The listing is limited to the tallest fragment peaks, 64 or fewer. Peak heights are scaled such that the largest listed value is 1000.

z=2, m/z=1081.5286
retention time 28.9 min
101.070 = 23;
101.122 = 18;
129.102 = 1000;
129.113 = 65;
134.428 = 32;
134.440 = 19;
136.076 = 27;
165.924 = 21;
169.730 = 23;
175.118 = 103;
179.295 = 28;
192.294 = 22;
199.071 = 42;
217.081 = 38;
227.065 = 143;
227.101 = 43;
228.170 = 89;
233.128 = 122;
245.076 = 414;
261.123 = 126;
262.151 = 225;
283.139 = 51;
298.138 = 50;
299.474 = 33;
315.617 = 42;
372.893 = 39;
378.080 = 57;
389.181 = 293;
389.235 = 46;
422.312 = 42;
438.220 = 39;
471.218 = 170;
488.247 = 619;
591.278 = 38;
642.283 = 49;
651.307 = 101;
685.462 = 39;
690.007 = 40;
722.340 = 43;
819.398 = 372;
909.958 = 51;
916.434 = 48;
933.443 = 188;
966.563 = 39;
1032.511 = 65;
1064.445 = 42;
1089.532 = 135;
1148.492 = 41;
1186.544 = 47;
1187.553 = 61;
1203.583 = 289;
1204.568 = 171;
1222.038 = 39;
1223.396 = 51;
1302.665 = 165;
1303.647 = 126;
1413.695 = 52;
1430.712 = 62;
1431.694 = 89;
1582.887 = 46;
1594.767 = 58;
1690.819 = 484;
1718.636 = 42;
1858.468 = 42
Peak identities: 175.118 y1 +R; 262.151 y2 +S; 488.247 y4 +PE; 651.307 y5 +Y; 722.340 y6 +A; 819.398 y7 +P; 933.443 y8 +N; 1032.511 y9 +V; 1089.532 y10 +G; 1203.583 y11 +N; 1430.712 y13 +QV; 1690.819 y15 +PY; 909.958 y16^2+ +K; 245.076 b2 +ED; 471.218 y4-NH3; 1186.544 y11-NH3; 227.065 b2-H2O; 217.081 a2; 227.101 int. PE; 228.170 int. VK; 233.128 int. PY-CO; 261.123 int. PY; 283.139 int. NPA; 389.181 int. PYQ; 101.070 immonium Q; 129.113 immonium R; 136.076 immonium Y; 1187.553 y11-NH3 M+1
Leading candidate: EDVKPYQVNGVNPAYPESR (99%)
Modifications: none
Theoretical neutral mass: 2161.0440 Da
Precursor error: -0.6 ppm
Explained intensity: 62%
Backbone bonds with an ion: 14 of 18

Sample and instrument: The sample: run type: standard. Precursor fragmentation: HCD. The sample consists of synthetic peptides.